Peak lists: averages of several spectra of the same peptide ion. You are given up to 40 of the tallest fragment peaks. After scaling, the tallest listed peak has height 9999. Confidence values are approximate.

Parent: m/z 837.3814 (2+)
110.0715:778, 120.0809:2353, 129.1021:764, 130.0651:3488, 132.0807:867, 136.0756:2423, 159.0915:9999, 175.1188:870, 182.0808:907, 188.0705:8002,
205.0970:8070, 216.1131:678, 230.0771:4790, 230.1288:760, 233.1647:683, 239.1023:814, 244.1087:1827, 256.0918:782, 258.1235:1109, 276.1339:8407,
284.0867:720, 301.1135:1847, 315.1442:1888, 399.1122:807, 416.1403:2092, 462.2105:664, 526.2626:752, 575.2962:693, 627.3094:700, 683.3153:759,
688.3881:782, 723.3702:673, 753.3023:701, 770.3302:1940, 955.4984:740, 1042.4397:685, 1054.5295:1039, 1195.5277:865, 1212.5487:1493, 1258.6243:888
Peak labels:
mz,ion
205.10,y1
276.13,y2
462.21,y3
1258.62,y12
230.08,b2
301.11,b3
416.14,b4
770.33,b8
1042.44,b11
1212.55,b13
258.12,y2-H2O
284.09,b3-NH3
399.11,b4-NH3
753.30,b8-NH3
1195.53,b13-NH3
216.11,GW-CO internal
244.11,GW internal
315.14,GWA internal
526.26,PSGLGN internal
159.09,immonium W
Peptide call: DNADPSGLGNTLGWAW
P(correct): 99%
Modifications: none; Elemental formula: C74H104N20O25; Theoretical neutral mass: 1672.7481 Da; Share of listed intensity explained: 63%; Cleavages seen: 8 of 15; Source protein: Formate dehydrogenase-O major subunit (fdoG, P32176); Position in protein: 755-770; Order taken from the database: D1-N2, P5-L8, G9-T11, L12-G13

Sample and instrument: The sample was taken from Escherichia coli. Peptide fragmentation: HCD.